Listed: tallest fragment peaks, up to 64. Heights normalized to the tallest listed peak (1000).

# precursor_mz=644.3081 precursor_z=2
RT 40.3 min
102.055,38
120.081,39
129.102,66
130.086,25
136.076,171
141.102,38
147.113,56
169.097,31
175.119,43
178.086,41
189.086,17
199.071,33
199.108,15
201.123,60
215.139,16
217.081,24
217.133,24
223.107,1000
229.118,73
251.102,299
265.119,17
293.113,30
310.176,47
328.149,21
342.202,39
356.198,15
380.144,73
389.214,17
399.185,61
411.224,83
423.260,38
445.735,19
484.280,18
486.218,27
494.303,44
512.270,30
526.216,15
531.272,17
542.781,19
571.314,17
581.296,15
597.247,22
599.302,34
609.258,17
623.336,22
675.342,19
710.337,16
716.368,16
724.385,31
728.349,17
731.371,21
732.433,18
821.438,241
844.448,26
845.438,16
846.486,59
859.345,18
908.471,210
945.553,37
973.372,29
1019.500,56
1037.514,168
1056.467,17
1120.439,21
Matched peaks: y1 147.113 | y2 310.176 | y3 423.260 | y4 494.303 | y5 623.336 | y6 724.385 | y7 821.438 | y7^2+ 411.224 | y8 908.471 | y9 1037.514 | b2 251.102 | b3 380.144 | y1-H2O 129.102 | y1-NH3 130.086 | y8-H2O^2+ 445.735 | y9-H2O 1019.500 | a2 223.107 | int. ES-CO 189.086 | int. ES-H2O 199.071 | int. PT 199.108 | int. ES 217.081 | int. YE-CO 265.119 | int. YE 293.113 | int. PTE 328.149 | int. PTEA 399.185 | int. PTEAL 512.270 | Imm-E 102.055 | Imm-Y 136.076
First choice: SYESPTEALYK, probability 99%
Chemical formula: C58H86N12O21 | Mass error: -1.1 ppm | Neutral mass: 1286.602 Da

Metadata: Derived from Maribacter sp. MAR_2009_72. Conditions of this sample: strain: MAR_2009_72 (DSM 29384); material: cells; medium: HaHa_100V with 0.3 g/L casamino acids; treatment: galactose; dose: 2 g/L; time: harvest at OD600 0.25. Protein digestion was performed with trypsin. Mass spectrometer: Q Exactive HF. Fragmentation method: HCD.